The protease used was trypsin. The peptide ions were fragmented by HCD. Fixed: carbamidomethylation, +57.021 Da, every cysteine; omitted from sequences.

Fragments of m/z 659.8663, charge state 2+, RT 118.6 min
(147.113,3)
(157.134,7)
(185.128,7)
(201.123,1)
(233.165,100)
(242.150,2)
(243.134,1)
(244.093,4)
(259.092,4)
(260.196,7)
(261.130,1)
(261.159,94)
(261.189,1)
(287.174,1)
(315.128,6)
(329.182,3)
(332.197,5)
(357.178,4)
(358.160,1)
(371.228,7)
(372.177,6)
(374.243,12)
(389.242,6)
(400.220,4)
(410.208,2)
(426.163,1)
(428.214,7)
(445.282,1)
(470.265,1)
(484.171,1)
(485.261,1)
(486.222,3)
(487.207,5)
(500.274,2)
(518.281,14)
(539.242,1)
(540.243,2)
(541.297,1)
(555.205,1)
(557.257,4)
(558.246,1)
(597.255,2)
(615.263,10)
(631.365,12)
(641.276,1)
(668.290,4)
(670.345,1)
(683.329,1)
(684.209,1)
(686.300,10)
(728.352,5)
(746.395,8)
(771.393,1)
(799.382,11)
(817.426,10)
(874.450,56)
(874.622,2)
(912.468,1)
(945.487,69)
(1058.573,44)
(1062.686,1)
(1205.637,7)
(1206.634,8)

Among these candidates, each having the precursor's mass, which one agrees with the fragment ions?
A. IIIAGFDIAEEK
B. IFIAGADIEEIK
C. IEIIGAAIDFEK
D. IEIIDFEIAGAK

The answer is B.

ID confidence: 0.99
Peak assignments:
| m/z | ion |
|---|---|
| 233.165 | a2 |
| 261.159 | b2 |
| 945.487 | y9 |
| 874.450 | y8 |
| 1058.573 | y10 |
| 518.281 | y4 |
| 631.365 | y5 |
| 374.243 | b3 |
| 817.426 | y7 |
| 746.395 | y6 |
| 1206.634 | y11 isotope |
| 1205.637 | y11 |
| 185.128 | IA internal |
| 371.228 | y3-H2O |
| 260.196 | y2 |
| 157.134 | IA-CO internal |
| 372.177 | IEE internal |
| 315.128 | AGAD internal |
| 389.242 | y3 |
| 332.197 | FIA internal |
| 244.093 | GAD internal |
| 259.092 | EE internal |
| 357.178 | GADI internal |
| 147.113 | y1 |
| 242.150 | IAG internal |
| 500.274 | y4-H2O |
| 358.160 | DIE internal |
| 243.134 | IE internal |
| 445.282 | b4 |
| 485.261 | IEEI internal |